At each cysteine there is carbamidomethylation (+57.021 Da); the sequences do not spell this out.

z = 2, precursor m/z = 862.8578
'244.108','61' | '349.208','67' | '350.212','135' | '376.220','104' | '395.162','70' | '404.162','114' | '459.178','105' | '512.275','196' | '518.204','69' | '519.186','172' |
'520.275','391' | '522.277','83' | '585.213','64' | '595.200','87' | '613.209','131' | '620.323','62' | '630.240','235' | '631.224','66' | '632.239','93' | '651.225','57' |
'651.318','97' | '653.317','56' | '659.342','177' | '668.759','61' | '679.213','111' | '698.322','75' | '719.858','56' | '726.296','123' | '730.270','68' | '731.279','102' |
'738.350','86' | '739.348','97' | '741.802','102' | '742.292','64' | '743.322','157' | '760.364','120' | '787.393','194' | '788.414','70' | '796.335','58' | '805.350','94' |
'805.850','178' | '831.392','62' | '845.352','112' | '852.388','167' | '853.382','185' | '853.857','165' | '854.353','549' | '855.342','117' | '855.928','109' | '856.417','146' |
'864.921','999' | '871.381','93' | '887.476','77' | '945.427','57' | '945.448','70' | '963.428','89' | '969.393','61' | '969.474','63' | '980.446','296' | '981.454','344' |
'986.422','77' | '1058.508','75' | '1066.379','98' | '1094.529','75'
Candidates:
* DKCDCCVQFYTTK (99%)
Modifications: only the fixed ones; Calculated mass: 1723.7004 Da; Error: +0.4 ppm; Matched intensity: 27%; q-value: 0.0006; Neutral mass: 1723.701 Da; Residues whose order the peaks leave open: K2-C3, C6-V7, T11-K13
Fragment annotation:
349.208: y3
404.162: b3
512.275: y4
519.186: b4
651.225: a5
659.342: y5
679.213: b5
730.270: b11-H2O++
787.393: y6
796.335: y12-H2O++
805.350: y12++
805.850: y12++ 13C
853.857: precursor-H2O++
854.353: precursor-NH3++
1066.379: b8

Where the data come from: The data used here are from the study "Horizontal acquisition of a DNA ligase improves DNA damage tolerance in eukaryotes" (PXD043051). The biological source of the sample is Adineta vaga. Experimental condition: material: whole animal soluble protein extract. enzyme=trypsin. The peptides were measured on timsTOF Pro.